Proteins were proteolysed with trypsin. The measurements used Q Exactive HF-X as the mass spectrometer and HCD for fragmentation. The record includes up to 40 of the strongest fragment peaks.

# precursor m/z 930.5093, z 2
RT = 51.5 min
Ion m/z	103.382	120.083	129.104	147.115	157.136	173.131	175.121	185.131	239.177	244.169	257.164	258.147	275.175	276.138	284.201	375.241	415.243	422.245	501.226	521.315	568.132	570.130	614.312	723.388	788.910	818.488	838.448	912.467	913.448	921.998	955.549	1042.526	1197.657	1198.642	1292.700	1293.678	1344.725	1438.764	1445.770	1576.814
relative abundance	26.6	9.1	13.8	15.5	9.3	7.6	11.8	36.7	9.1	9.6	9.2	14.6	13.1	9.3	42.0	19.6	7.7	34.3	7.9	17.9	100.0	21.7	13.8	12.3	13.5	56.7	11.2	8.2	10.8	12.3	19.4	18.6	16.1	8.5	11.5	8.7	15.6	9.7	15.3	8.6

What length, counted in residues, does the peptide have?
The peptide has 16 residues.

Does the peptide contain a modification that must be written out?
None.

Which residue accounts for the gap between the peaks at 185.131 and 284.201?
Delta = 99.070; match: valine (V) (residue mass 99.068).

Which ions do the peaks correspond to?
y1 +K	147.115
y2 +Q	275.175
y3 +F	422.245
y4 +V	521.315
y7 +PSI	818.488
y8 +H	955.549
y10 +NQ	1197.657
y11 +F	1344.725
y12 +T	1445.770
y12^2	723.388
y13 +M	1576.814
y13^2	788.910
y14^2 +V	838.448
b2 +LA	185.131
b3 +V	284.201
b4 +M	415.243
b9	1042.526
b13	1438.764
y1-H2O	129.104
y2-H2O	257.164
y2-NH3	258.147
a2	157.136
prec-NH3^2	921.998
FQ internal	276.138
Imm-F	120.083

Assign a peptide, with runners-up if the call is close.
LAVMTFNQHPSIVFQK
ID confidence: confident

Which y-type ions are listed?
y1, y2, y3, y4, y7, y8, y10, y11, y12, y13 and y14.

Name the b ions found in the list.
b2, b3, b4, b9 and b13.

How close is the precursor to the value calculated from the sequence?
Error in ppm: +14.9 (calculated m/z 930.4955).

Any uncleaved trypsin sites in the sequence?
None were missed.